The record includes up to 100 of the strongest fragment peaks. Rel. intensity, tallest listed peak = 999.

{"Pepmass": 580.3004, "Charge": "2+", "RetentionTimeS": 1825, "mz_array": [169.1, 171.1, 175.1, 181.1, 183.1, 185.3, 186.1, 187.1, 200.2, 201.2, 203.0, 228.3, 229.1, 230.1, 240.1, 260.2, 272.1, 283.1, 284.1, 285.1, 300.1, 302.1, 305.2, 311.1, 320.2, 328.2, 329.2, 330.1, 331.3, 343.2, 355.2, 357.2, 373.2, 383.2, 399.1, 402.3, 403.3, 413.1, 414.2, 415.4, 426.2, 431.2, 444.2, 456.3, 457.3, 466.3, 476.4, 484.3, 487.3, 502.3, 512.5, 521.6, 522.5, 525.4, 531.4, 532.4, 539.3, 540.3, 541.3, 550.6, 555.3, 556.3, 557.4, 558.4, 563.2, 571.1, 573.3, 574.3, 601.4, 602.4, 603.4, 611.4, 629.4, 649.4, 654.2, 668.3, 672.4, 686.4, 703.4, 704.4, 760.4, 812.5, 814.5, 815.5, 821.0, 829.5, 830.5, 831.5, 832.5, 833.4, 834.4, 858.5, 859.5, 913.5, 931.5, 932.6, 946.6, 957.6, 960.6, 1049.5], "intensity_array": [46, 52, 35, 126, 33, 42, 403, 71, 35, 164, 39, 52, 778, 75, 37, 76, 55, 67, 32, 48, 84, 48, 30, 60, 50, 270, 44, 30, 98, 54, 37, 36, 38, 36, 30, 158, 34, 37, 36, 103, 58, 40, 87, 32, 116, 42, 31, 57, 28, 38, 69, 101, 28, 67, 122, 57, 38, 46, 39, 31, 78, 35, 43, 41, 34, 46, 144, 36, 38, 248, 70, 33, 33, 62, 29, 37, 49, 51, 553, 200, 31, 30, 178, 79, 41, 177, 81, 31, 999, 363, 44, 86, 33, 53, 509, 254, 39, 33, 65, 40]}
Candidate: [Carbamyl]-GQVETAEAAIK [0.55] / anything else [0.45]
Measured neutral mass: 1158.586 Da
Fragment annotation:
ion	m/z
a2	201.2
b2	229.1
y2	260.2
a3	300.1
b3-NH3	311.1
b3	328.2
y3	331.3
y4	402.3
y4 13C	403.3
b4 or y9-H2O(2+)	457.3
y10-H2O(2+)	521.6
y5	531.4
y5 13C	532.4
b5-H2O	540.3
y6	602.4
y6 13C	603.4
b6-H2O	611.4
b6	629.4
y7-NH3	686.4
y7	703.4
y7 13C	704.4
b8-NH3	812.5
y8-H2O	814.5
b8	829.5
b8 13C	830.5
y8	832.5
y8 13C	833.4
y9-H2O	913.5
y9	931.5
y9 13C	932.6

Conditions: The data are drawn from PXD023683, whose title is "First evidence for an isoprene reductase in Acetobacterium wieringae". Recorded for this sample: organism: enrichment culture (Acetobacterium wieringae and Comamonas sp.); material: cells; medium: H2/bicarbonate minimal medium; treatment: no isoprene; time: 10 days. Digestion enzyme: trypsin. Instrument and fragmentation method: Orbitrap Fusion Lumos, HCD. MS2 resolution: low (0.5 m/z tolerance).